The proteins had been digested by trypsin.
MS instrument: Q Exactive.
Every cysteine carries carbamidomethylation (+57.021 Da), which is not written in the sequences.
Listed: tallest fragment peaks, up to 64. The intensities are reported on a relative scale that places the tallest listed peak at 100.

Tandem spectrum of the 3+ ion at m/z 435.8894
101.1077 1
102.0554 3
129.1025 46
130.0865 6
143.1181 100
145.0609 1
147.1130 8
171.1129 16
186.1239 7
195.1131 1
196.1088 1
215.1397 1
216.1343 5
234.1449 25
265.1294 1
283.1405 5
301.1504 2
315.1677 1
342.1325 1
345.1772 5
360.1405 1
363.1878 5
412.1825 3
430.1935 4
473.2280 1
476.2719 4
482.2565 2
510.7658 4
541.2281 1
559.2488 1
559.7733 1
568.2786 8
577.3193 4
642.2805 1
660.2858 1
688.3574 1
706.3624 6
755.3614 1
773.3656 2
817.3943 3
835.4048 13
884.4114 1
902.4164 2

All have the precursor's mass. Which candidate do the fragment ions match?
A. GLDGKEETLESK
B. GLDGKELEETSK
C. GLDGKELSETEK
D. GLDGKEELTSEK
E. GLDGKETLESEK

A, namely GLDGKEETLESK. Series b and y, matched ions: 11 for A, 8 for B, 7 for C, 9 for D and 8 for E.

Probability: 0.99
Fragment annotation: y1+ = 147.1130 | y2+ = 234.1449 | y3+ = 363.1878 | y4+ = 476.2719 | y5+ = 577.3193 | y6+ = 706.3624 | y7+ = 835.4048 | y8++ = 482.2565 | y9++ = 510.7658 | y10++ = 568.2786 | b2+ = 171.1129 | y1-H2O+ = 129.1025 | y1-NH3+ = 130.0865 | y2-H2O+ = 216.1343 | y3-H2O+ = 345.1772 | y6-H2O+ = 688.3574 | y7-H2O+ = 817.3943 | a2+ = 143.1181 | GK internal = 186.1239 | TL internal = 215.1397 | DGK internal = 301.1504 | GKE internal = 315.1677 | EET-H2O internal = 342.1325 | EET internal = 360.1405 | DGKE internal = 430.1935 | EETL internal = 473.2280 | Imm-K = 101.1077 | Imm-E = 102.0554